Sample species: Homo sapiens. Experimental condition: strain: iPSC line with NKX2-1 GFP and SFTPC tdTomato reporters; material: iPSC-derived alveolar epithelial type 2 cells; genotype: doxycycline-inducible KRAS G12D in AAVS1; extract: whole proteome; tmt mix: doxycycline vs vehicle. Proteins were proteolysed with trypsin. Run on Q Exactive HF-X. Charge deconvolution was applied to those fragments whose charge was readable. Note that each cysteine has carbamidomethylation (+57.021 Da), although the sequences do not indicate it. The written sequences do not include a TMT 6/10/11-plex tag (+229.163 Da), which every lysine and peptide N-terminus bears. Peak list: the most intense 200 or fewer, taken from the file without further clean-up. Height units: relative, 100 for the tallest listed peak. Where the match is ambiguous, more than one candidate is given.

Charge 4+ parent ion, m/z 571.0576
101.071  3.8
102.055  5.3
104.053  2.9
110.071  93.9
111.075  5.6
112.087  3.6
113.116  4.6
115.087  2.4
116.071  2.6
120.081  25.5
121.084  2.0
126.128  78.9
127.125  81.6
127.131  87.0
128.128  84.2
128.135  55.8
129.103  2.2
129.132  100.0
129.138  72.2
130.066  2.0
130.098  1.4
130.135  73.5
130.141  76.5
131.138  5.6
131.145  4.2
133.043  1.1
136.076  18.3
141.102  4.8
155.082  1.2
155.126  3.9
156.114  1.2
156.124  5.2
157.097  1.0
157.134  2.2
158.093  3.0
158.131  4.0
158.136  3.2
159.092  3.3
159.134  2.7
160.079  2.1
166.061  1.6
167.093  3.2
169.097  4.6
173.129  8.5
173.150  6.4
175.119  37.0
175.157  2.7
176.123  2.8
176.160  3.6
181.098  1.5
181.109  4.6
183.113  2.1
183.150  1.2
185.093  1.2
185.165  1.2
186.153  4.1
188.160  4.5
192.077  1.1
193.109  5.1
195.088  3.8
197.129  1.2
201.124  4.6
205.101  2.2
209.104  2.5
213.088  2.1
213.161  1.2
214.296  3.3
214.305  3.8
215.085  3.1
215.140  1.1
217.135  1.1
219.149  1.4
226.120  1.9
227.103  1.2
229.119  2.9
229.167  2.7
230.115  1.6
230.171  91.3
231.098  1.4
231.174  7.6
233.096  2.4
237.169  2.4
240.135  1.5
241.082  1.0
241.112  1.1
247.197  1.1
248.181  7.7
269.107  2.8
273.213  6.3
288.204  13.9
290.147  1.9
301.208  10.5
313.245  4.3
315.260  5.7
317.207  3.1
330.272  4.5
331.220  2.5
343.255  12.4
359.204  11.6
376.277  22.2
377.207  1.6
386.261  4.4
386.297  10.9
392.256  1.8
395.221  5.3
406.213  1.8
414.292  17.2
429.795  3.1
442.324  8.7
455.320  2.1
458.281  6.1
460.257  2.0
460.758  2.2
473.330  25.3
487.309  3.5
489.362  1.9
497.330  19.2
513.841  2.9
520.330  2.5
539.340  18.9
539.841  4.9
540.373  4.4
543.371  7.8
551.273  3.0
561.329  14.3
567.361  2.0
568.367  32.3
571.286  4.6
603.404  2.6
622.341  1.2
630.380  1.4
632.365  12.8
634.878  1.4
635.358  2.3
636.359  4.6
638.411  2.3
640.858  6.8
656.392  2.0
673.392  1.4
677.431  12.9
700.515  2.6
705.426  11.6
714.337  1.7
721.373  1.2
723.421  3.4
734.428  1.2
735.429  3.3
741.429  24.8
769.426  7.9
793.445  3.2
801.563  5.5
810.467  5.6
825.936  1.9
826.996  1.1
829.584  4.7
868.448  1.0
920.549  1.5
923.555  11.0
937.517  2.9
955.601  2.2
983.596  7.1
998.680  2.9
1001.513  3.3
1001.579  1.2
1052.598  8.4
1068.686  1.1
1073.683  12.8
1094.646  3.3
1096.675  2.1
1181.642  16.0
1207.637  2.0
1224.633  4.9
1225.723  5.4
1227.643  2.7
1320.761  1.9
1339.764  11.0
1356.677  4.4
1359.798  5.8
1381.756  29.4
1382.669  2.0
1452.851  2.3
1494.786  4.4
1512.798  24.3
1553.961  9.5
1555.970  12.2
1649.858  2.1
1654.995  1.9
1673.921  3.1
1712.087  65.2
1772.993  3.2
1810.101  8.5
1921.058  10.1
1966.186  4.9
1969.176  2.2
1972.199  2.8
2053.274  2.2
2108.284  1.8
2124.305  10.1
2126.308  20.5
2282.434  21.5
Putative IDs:
#1 AIM[Oxidation]AHMTVEEIYKDR: 0.99
PTMs: oxidation on M3 | Molecular formula: C94[13C]8H167N23[15N]2O29S2 | Cleavages seen: 13 of 14 | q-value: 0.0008 | Source protein: Flotillin-1 (FLOT1, O75955) | Protein positions: 110-124 | Species: Homo sapiens | Observed mass: 2280.201 Da | Order not fixed by the main ion series: Y12-K13
Labelled peaks:
- imm(E), 102.055
- imm(M), 104.053
- imm(H), 110.071
- imm(H) iso1, 111.075
- imm(R-NH3), 112.087
- tag reporter, 126.128
- tag reporter, 127.125
- tag reporter, 127.131
- tag reporter, 128.128
- tag reporter, 128.135
- tag reporter, 129.132
- tag reporter, 129.138
- tag reporter, 130.135
- tag reporter, 130.141
- tag reporter, 131.138
- tag reporter, 131.145
- imm(Y), 136.076
- y1-NH3, 158.093
- y1, 175.119
- y1 iso1, 176.123
- tag ion, 230.171
- tag ion iso1, 231.174
- a1, 273.213
- y2, 290.147
- b1, 301.208
- a2, 386.297
- b2, 414.292
- b3-CH4SO, 497.330
- b3, 561.329
- b4-CH4SO, 568.367
- y3-NH3, 630.380
- b4, 632.365
- int YKD, 636.359
- y8 2+, 640.858
- b5-CH4SO, 705.426
- a5, 741.429
- b5, 769.426
- y4-NH3, 793.445
- y4, 810.467
- y5, 923.555
- b7-CH4SO, 937.517
- b7, 1001.513
- y6, 1052.598
- y7, 1181.642
- y9, 1381.756
- y10-H2O, 1494.786
- y10, 1512.798
- y11, 1649.858